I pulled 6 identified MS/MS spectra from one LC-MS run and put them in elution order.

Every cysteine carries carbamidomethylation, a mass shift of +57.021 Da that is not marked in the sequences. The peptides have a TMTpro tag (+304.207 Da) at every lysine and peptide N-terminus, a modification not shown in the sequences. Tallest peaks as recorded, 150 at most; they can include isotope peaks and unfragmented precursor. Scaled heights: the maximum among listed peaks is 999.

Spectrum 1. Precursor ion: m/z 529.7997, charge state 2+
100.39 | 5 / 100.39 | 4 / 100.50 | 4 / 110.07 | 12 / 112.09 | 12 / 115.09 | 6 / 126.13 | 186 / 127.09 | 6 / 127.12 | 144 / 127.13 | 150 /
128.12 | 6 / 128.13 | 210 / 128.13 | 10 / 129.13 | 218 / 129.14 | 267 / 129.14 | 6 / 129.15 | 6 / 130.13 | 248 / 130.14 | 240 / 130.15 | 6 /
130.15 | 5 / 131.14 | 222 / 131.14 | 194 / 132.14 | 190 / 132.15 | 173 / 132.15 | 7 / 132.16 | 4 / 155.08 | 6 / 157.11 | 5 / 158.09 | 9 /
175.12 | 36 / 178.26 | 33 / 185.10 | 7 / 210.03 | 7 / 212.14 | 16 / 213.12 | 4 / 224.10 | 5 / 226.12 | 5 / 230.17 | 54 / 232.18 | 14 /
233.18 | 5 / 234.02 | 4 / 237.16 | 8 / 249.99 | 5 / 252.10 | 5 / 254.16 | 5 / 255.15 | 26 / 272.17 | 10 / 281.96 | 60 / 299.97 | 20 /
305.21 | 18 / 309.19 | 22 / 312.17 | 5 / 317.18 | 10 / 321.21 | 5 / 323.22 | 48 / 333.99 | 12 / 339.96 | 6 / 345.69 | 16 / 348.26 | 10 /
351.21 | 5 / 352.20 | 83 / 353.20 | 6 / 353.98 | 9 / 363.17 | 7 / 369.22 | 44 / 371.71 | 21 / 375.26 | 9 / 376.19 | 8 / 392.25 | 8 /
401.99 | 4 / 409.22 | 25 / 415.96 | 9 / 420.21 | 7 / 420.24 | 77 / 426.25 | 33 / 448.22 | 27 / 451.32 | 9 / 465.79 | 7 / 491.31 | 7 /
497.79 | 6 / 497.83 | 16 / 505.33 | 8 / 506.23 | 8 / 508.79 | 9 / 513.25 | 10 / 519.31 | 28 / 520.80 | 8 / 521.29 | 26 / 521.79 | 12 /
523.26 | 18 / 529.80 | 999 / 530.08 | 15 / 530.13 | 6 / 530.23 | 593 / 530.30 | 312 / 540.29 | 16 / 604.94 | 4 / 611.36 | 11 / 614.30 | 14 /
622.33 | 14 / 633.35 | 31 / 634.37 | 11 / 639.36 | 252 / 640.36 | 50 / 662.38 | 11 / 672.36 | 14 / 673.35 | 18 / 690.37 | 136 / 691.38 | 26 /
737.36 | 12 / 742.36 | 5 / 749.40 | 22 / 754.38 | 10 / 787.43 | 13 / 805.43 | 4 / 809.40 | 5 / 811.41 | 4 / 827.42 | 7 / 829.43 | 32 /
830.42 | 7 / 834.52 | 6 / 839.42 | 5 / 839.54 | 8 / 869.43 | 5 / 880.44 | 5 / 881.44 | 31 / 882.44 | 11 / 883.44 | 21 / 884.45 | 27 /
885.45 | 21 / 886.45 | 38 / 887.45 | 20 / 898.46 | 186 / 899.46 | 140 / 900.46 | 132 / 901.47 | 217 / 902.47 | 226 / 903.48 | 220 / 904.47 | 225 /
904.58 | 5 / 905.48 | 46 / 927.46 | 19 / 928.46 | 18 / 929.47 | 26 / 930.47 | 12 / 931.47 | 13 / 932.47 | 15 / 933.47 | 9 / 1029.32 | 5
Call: DVNGPPR, 99%
From protein: Na(+)/H(+) exchange regulatory cofactor NHE-RF2 (Nherf2, Q9JHL1)
Taxon: Mus musculus
Order not shown by the fragments: none
Labelled peaks: 175.12 (y1); 272.17 (y2); 369.22 (y3); 426.25 (y4); 540.29 (y5); 639.36 (y6); 420.24 (b1); 519.31 (b2); 633.35 (b3); 690.37 (b4); 787.43 (b5); 157.11 (y1-18); 158.09 (y1-17); 254.16 (y2-18); 255.15 (y2-17); 351.21 (y3-18); 352.20 (y3-17); 409.22 (y4-17); 523.26 (y5-17); 622.33 (y6-17); 672.36 (b4-18); 673.35 (b4-17); 392.25 (a1); 491.31 (a2); 662.38 (a4); 520.80 (precursor-18(2+)); 521.29 (precursor-17(2+)); 529.80 (precursor(2+)); 112.09 (Imm-R-17); 305.21 (intact tag); 126.13 (tag reporter); 127.12 (tag reporter); 127.13 (tag reporter); 128.12 (tag reporter); 128.13 (tag reporter); 128.13 (tag reporter); 129.13 (tag reporter); 129.14 (tag reporter); 129.14 (tag reporter); 129.15 (tag reporter); 130.13 (tag reporter); 130.14 (tag reporter); 130.15 (tag reporter); 131.14 (tag reporter); 131.14 (tag reporter); 132.14 (tag reporter); 132.15 (tag reporter); 132.15 (tag reporter); 353.20 (y3-17+i); 521.79 (precursor-17(2+)+i); 640.36 (y6+i); 691.38 (b4+i)

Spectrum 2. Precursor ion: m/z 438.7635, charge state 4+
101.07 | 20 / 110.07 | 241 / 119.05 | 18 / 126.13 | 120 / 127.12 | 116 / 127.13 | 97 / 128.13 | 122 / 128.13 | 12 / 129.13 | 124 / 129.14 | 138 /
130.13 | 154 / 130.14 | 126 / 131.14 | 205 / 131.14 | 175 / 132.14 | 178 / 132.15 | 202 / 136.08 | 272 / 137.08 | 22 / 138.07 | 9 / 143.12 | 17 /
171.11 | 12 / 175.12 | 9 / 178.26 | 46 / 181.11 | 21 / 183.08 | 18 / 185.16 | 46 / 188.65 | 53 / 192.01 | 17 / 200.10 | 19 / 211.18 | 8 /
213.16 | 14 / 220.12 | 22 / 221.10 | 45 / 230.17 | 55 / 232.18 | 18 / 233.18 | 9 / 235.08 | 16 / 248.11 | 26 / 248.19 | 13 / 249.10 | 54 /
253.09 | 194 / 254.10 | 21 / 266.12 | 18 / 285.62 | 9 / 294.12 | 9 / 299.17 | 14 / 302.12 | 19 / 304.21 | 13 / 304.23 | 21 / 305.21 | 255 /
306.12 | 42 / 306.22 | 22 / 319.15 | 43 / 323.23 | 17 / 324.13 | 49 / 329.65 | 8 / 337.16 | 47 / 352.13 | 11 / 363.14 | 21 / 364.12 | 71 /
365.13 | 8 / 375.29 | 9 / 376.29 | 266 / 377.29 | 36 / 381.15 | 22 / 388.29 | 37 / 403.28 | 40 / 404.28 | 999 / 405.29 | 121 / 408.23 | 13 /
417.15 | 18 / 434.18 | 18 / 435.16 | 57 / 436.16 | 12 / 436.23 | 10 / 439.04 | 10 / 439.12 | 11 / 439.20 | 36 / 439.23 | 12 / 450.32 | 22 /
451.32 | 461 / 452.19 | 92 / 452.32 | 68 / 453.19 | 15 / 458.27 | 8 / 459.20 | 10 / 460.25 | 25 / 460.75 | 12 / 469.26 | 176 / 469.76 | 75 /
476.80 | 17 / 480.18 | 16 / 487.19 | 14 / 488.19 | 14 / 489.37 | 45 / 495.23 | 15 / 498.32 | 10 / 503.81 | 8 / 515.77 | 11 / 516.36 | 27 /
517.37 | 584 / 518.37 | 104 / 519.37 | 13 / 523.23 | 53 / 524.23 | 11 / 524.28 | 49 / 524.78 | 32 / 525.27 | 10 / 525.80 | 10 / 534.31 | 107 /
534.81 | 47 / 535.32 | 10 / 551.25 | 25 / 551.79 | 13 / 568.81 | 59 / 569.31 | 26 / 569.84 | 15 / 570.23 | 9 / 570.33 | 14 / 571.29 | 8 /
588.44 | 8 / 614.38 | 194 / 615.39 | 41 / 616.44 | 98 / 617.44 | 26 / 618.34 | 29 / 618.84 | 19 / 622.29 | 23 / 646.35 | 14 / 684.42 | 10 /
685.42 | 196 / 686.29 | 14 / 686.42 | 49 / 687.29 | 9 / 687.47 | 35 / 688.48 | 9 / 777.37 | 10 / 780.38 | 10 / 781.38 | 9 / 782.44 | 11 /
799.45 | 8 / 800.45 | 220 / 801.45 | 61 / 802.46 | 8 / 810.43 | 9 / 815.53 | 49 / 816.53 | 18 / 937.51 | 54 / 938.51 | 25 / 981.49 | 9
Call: VLVAQHDAYK, 99%
From protein: Electron transfer flavoprotein subunit alpha, mitochondrial (Etfa, Q99LC5)
Taxon: Mus musculus
Order not shown by the fragments: none
Labelled peaks: 451.32 (y1); 614.38 (y2); 685.42 (y3); 800.45 (y4); 937.51 (y5); 469.26 (y5(2+)); 568.81 (y7(2+)); 618.34 (y8(2+)); 404.28 (b1); 517.37 (b2); 616.44 (b3); 687.47 (b4); 815.53 (b5); 476.80 (b6(2+)); 534.31 (b7(2+)); 569.84 (b8(2+)); 782.44 (y4-18); 460.25 (y5-18(2+)); 524.28 (y6-18(2+)); 525.80 (b7-17(2+)); 376.29 (a1); 489.37 (a2); 588.44 (a3); 143.12 (int(VA-28)); 171.11 (int(VA)); 185.16 (int(LV-28)); 200.10 (int(AQ)); 213.16 (int(LV)); 253.09 (int(HD)); 266.12 (int(QH)); 299.17 (int(VAQ)); 324.13 (int(HDA)); 337.16 (int(AQH)); 381.15 (int(QHD)); 436.23 (int(VAQH)); 452.19 (int(AQHD)); 487.19 (int(HDAY)); 101.07 (Imm-Q); 110.07 (Imm-H); 136.08 (Imm-Y); 305.21 (intact tag); 126.13 (tag reporter); 127.12 (tag reporter); 127.13 (tag reporter); 128.13 (tag reporter); 128.13 (tag reporter); 129.13 (tag reporter); 129.14 (tag reporter); 130.13 (tag reporter); 130.14 (tag reporter); 131.14 (tag reporter); 131.14 (tag reporter); 132.14 (tag reporter); 132.15 (tag reporter); 137.08 (Imm-Y+i); 254.10 (int(HD)+i); 306.22 (intact tag+i); 377.29 (a1+i); 405.29 (b1+i); 452.32 (y1+i); 453.19 (int(AQHD)+i); 460.75 (y5-18(2+)+i); 469.76 (y5(2+)+i); 518.37 (b2+i); 519.37 (b2+2i); 534.81 (b7(2+)+i); 535.32 (b7(2+)+2i); 569.31 (y7(2+)+i); 570.33 (b8(2+)+i); 615.39 (y2+i); 617.44 (b3+i); 618.84 (y8(2+)+i); 686.42 (y3+i); 688.48 (b4+i); 801.45 (y4+i); 802.46 (y4+2i); 816.53 (b5+i); 938.51 (y5+i)

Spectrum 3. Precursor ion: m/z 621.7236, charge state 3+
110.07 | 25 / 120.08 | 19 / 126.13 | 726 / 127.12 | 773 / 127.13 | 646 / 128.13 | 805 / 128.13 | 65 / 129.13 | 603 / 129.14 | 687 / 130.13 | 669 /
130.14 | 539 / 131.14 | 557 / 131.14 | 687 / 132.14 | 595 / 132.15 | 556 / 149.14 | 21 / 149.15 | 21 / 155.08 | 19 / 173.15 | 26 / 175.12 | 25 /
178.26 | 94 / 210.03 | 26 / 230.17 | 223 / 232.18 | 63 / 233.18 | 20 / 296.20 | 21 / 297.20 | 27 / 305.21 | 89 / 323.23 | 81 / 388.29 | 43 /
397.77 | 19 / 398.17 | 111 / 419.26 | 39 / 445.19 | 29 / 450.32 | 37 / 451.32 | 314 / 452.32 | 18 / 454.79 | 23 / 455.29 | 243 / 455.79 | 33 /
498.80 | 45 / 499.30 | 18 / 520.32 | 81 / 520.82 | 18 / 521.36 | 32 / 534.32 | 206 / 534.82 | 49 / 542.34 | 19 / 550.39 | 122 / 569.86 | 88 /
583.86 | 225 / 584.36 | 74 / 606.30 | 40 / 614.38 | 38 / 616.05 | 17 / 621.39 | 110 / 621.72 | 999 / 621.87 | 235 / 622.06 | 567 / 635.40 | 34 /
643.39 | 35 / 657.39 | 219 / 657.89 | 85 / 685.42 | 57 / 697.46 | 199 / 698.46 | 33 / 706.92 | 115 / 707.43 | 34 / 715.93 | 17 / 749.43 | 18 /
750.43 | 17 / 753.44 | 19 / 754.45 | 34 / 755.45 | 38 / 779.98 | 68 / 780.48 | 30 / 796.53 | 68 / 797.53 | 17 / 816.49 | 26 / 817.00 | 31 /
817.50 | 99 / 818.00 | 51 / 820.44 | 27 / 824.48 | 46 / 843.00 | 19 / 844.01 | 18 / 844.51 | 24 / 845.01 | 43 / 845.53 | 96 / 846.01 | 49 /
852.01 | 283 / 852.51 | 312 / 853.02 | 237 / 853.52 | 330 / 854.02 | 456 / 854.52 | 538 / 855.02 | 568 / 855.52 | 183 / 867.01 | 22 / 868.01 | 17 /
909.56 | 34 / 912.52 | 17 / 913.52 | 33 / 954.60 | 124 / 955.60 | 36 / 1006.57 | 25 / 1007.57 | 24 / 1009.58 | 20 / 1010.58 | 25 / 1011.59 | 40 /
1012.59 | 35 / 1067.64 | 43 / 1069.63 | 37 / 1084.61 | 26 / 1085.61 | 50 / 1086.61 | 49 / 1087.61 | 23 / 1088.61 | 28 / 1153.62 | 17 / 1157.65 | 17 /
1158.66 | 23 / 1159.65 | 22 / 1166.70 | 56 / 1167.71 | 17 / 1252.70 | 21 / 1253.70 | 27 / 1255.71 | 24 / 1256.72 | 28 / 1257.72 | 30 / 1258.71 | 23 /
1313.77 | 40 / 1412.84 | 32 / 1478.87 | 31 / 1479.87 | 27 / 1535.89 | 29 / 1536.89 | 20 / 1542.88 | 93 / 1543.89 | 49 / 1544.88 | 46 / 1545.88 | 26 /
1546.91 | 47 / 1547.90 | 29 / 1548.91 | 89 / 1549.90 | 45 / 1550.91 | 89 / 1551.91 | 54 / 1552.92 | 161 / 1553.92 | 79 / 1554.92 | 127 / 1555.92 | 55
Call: GKDSAVFVK, 99%
From protein: Lipoprotein lipase (Lpl, P11152)
Taxon: Mus musculus
Order not shown by the fragments: G1-K2
Labelled peaks: 451.32 (y1); 550.39 (y2); 697.46 (y3); 796.53 (y4); 954.60 (y6); 1069.63 (y7); 397.77 (b2(2+)); 909.56 (b3); 455.29 (b3(2+)); 498.80 (b4(2+)); 1067.64 (b5); 534.32 (b5(2+)); 1166.70 (b6); 583.86 (b6(2+)); 1313.77 (b7); 657.39 (b7(2+)); 1412.84 (b8); 706.92 (b8(2+)); 621.72 (precursor(3+)); 120.08 (Imm-F); 305.21 (intact tag); 126.13 (tag reporter); 127.12 (tag reporter); 127.13 (tag reporter); 128.13 (tag reporter); 128.13 (tag reporter); 129.13 (tag reporter); 129.14 (tag reporter); 130.13 (tag reporter); 130.14 (tag reporter); 131.14 (tag reporter); 131.14 (tag reporter); 132.14 (tag reporter); 132.15 (tag reporter); 452.32 (y1+i); 455.79 (b3(2+)+i); 499.30 (b4(2+)+i); 534.82 (b5(2+)+i); 584.36 (b6(2+)+i); 622.06 (precursor(3+)+i); 657.89 (b7(2+)+i); 698.46 (y3+i); 707.43 (b8(2+)+i); 797.53 (y4+i); 955.60 (y6+i); 1167.71 (b6+i)

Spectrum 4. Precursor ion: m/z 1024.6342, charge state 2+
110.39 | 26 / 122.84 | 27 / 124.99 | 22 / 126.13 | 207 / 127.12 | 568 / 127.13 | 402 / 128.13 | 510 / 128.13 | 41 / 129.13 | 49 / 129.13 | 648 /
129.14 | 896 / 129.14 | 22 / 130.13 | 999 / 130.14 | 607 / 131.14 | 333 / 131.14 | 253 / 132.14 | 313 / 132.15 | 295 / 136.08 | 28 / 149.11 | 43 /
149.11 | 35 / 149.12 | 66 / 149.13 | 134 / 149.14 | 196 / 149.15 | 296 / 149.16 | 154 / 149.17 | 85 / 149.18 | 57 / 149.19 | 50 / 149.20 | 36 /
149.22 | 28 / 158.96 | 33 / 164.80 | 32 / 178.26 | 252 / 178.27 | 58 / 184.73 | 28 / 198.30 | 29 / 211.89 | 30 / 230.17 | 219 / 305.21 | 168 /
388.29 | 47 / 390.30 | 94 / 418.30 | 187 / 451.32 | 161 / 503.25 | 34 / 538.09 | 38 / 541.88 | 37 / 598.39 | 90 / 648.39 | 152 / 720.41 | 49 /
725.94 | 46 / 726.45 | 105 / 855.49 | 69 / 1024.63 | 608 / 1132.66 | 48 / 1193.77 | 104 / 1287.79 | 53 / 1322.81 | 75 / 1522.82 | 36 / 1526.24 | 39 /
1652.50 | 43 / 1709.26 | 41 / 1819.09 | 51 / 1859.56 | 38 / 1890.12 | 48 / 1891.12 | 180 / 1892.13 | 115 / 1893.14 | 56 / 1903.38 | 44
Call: ITEIKEGAFK, 99%
From protein: Decorin (Dcn, P28654)
Taxon: Mus musculus
Order not shown by the fragments: T2-E3, G7-A8
Labelled peaks: 451.32 (y1); 598.39 (y2); 726.45 (y4); 855.49 (y5); 1287.79 (y6); 418.30 (b1); 648.39 (b3); 1193.77 (b5); 1322.81 (b6); 725.94 (b8(2+)); 390.30 (a1); 1024.63 (precursor(2+)); 305.21 (intact tag); 126.13 (tag reporter); 127.12 (tag reporter); 127.13 (tag reporter); 128.13 (tag reporter); 128.13 (tag reporter); 129.13 (tag reporter); 129.13 (tag reporter); 129.14 (tag reporter); 129.14 (tag reporter); 130.13 (tag reporter); 130.14 (tag reporter); 131.14 (tag reporter); 131.14 (tag reporter); 132.14 (tag reporter); 132.15 (tag reporter)

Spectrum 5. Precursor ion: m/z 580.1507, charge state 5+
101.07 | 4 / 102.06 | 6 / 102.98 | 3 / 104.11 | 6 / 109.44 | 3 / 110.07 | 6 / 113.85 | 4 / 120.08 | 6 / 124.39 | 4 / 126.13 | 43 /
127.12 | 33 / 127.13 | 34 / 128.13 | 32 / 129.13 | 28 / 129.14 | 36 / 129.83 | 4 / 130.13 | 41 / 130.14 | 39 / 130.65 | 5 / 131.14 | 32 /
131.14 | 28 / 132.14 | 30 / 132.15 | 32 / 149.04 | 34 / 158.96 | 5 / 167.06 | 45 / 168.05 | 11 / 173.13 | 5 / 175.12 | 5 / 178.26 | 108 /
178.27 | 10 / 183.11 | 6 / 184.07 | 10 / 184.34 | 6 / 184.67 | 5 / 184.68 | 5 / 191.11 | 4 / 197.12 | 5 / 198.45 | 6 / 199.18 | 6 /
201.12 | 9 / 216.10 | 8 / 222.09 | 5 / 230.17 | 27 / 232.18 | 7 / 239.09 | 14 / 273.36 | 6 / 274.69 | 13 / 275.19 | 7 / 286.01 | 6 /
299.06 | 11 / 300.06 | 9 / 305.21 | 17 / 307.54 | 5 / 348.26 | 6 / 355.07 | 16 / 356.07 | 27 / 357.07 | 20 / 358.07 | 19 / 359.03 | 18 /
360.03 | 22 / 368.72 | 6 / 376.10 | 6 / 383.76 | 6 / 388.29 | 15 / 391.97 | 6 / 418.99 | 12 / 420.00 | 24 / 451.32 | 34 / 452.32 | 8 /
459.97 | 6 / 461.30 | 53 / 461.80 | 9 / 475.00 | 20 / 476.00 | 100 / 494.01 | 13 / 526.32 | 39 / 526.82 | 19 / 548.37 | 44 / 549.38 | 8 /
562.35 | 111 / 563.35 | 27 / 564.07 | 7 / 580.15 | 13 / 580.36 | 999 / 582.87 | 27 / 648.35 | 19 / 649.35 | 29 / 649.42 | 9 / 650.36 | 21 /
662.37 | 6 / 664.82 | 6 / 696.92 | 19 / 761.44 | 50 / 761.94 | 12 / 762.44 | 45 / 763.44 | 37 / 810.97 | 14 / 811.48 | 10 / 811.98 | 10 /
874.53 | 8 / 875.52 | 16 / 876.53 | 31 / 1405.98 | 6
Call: AKNEILDEVISLSQVTPK, 90%
Order not shown by the fragments: A1-E4, L6-D7, I10-V15
Labelled peaks: 451.32 (y1); 548.37 (y2); 274.69 (y2(2+)); 649.42 (y3); 526.32 (b4(2+)); 582.87 (b5(2+)); 696.92 (b7(2+)); 761.44 (b8(2+)); 810.97 (b9(2+)); 348.26 (a1); 580.15 (precursor(5+)); 101.07 (Imm-Q); 102.06 (Imm-E); 305.21 (intact tag); 126.13 (tag reporter); 127.12 (tag reporter); 127.13 (tag reporter); 128.13 (tag reporter); 129.13 (tag reporter); 129.14 (tag reporter); 130.13 (tag reporter); 130.14 (tag reporter); 131.14 (tag reporter); 131.14 (tag reporter); 132.14 (tag reporter); 132.15 (tag reporter); 275.19 (y2(2+)+i); 452.32 (y1+i); 526.82 (b4(2+)+i); 549.38 (y2+i); 761.94 (b8(2+)+i); 811.48 (b9(2+)+i); 811.98 (b9(2+)+2i)

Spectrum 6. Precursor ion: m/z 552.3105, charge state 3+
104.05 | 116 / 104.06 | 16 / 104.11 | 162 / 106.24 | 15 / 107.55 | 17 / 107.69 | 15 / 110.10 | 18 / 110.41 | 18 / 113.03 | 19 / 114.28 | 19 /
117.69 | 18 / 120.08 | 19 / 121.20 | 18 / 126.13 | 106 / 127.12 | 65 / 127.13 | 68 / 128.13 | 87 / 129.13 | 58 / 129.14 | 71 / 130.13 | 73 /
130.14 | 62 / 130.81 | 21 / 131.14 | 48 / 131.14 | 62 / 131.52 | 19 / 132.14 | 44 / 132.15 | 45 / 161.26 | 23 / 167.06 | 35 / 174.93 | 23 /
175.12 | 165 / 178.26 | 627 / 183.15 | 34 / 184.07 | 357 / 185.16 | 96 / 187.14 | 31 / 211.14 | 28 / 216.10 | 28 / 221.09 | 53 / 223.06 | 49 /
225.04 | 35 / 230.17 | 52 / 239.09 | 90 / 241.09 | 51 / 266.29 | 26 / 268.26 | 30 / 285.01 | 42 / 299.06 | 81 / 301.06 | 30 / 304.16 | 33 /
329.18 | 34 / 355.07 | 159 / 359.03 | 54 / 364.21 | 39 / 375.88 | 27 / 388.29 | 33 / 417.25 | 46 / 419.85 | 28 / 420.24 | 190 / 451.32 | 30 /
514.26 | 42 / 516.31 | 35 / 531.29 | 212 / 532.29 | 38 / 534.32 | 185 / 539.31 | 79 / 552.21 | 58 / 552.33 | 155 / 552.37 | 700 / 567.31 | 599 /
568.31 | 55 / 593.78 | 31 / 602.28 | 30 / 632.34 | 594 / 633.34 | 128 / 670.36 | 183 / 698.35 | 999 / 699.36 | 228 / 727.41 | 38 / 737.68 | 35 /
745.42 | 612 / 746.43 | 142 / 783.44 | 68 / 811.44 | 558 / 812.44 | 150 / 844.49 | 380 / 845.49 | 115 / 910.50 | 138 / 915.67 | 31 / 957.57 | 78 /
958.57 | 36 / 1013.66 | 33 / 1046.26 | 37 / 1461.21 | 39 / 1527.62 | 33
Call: DFMIVLTNLER, 99%
From protein: Laminin subunit alpha-2 (Lama2, Q60675)
Taxon: Mus musculus
Order not shown by the fragments: none
Labelled peaks: 175.12 (y1); 304.16 (y2); 417.25 (y3); 531.29 (y4); 632.34 (y5); 745.42 (y6); 844.49 (y7); 957.57 (y8); 420.24 (b1); 567.31 (b2); 698.35 (b3); 811.44 (b4); 910.50 (b5); 514.26 (y4-17); 727.41 (y6-18); 364.21 (y6-18(2+)); 539.31 (a2); 670.36 (a3); 783.44 (a4); 216.10 (int(TN)); 329.18 (int(LTN)); 104.05 (Imm-M); 120.08 (Imm-F); 126.13 (tag reporter); 127.12 (tag reporter); 127.13 (tag reporter); 128.13 (tag reporter); 129.13 (tag reporter); 129.14 (tag reporter); 130.13 (tag reporter); 130.14 (tag reporter); 131.14 (tag reporter); 131.14 (tag reporter); 132.14 (tag reporter); 132.15 (tag reporter); 532.29 (y4+i); 568.31 (b2+i); 633.34 (y5+i); 699.36 (b3+i); 746.43 (y6+i); 812.44 (b4+i); 845.49 (y7+i); 958.57 (y8+i)

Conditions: The sample derives from Mus musculus. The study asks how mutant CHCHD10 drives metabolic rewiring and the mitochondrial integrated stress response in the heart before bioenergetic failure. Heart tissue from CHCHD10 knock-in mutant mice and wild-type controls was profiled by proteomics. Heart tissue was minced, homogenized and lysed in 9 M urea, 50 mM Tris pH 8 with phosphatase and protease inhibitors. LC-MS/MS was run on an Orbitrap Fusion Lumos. Recorded for this sample: material: heart. enzyme=trypsin. MS/MS on Orbitrap Fusion Lumos, fragmentation by HCD.